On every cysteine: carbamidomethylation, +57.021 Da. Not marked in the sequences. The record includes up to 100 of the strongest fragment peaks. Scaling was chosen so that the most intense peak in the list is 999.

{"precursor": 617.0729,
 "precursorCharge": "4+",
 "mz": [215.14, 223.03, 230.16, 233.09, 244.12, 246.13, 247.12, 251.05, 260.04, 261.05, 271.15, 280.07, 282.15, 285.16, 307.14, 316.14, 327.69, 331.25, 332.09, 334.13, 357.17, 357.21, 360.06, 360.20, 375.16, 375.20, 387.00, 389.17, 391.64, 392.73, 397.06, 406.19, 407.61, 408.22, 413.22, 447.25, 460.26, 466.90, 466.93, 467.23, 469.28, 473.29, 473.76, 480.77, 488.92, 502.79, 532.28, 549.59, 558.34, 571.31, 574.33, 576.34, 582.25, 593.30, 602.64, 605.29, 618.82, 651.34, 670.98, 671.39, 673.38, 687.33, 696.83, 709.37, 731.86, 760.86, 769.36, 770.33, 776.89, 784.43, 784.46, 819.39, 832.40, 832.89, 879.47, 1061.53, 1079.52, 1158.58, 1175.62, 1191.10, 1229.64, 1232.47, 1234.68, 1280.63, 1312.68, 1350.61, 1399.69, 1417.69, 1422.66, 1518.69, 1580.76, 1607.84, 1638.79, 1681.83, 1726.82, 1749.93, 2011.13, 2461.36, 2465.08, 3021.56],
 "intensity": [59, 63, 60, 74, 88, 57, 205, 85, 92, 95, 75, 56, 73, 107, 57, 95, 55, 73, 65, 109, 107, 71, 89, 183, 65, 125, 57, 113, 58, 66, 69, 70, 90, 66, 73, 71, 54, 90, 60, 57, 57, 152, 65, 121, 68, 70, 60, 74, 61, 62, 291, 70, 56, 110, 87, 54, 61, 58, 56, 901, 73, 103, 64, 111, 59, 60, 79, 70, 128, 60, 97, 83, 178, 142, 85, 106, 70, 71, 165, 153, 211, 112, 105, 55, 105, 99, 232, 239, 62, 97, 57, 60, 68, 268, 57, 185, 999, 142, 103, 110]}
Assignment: KNPYSDLKDPATSYTLPTINAR - 99%
Modifications: none
Formula: C109H173N29O36
Precursor error: +1.1 ppm
Share of listed intensity explained: 30%
Backbone bonds with an ion: 11 of 21
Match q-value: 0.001
Protein's organism: Saccharomyces cerevisiae
Observed mass: 2464.262 Da
Ions assigned:
671.39  y6
574.33  y5
1681.83  b15
1417.69  b13
1399.69  b13-H2O
1229.64  b11
360.20  y3
832.40  b15-H2O^2
473.29  y4
832.89  b15-NH3^2
709.37  y19^3
1061.53  b9
784.46  y7
1158.58  b10
392.73  y7^2
532.28  y19^4
1580.76  b14

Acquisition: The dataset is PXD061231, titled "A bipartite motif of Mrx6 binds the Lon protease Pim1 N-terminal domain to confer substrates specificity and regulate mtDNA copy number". The sample was sourced from Saccharomyces cerevisiae. Experimental condition: material: mitochondria. The protease here was trypsin. Measured on impact II. Fragment m/z values are singly charged equivalents where a charge could be assigned, and as recorded otherwise.